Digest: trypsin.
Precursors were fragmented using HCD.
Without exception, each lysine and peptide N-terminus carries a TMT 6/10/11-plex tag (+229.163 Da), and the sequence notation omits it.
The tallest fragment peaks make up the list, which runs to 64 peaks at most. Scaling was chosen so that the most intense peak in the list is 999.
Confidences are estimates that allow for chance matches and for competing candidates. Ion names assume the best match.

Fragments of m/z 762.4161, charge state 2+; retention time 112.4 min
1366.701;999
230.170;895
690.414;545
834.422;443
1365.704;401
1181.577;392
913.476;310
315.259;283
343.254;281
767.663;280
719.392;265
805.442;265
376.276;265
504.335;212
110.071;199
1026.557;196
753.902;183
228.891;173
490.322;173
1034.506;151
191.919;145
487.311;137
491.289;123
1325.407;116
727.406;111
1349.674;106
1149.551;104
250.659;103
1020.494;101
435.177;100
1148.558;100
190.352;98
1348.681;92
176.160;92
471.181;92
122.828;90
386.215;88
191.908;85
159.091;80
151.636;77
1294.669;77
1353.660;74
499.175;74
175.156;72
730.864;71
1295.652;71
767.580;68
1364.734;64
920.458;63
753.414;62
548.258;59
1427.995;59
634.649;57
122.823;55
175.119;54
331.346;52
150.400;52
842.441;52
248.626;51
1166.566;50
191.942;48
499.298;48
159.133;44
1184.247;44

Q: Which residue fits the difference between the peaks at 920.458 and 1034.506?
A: Spacing 114.048 -> asparagine (N), residue mass 114.043.

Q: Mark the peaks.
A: 376.276 (y1), 504.335 (y2), 690.414 (y3), 805.442 (y4), 920.458 (y5), 1034.506 (y6), 1181.577 (y7), 343.254 (b1), 490.322 (b2), 719.392 (b4), 834.422 (b5), 1020.494 (b6), 1148.558 (b7), 487.311 (y2-NH3), 315.259 (a1), 753.414 (p-H2O++), 753.902 (p-NH3++), 159.091 (imm. W), 230.170 (intact tag), 1149.551 (b7 M+1)

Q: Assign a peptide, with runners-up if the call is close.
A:
* IFNDDWQK, firm, 99%

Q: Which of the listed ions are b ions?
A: b1, b2, b4, b5, b6 and b7.

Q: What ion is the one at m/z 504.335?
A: m/z 504.335 = y2; the last 2 residues (QK), charge 1+.

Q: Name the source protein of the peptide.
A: PspC domain-containing protein (CYJ91_04650, A0AAP8J390), residues 175 to 182 (shared; other genes: 2).